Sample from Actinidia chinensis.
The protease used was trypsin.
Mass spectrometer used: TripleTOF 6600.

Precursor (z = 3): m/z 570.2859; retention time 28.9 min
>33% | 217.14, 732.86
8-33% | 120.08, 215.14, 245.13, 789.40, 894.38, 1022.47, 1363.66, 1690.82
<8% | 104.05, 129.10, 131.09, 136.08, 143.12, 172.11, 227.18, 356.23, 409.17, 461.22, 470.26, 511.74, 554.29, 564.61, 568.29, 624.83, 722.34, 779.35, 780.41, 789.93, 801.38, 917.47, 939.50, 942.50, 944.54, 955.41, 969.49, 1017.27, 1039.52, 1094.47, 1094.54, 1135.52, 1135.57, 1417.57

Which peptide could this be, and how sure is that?
1. MLTDILKDDSGTNSAK 99%

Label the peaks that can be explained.
104.05 imm(M) | 129.10 y(1)-H2O | 215.14 int(LT) | 217.14 a(2) | 245.13 b(2) | 511.74 y(10)++ | 564.61 precursor-NH3+++ | 568.29 y(11)++ | 624.83 y(12)++ | 732.86 y(14)++ | 779.35 y(8) | 780.41 y(15)-H2O++ | 789.40 y(15)++ | 894.38 y(9) | 1022.47 y(10) | 1135.57 y(11) | 1363.66 y(13)

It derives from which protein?
Cullin-associated NEDD8-dissociated protein 1 (CEY00_Acc10949, A0A2R6R1A1), residues 814 to 829 (not unique: other genes encoding it, 1).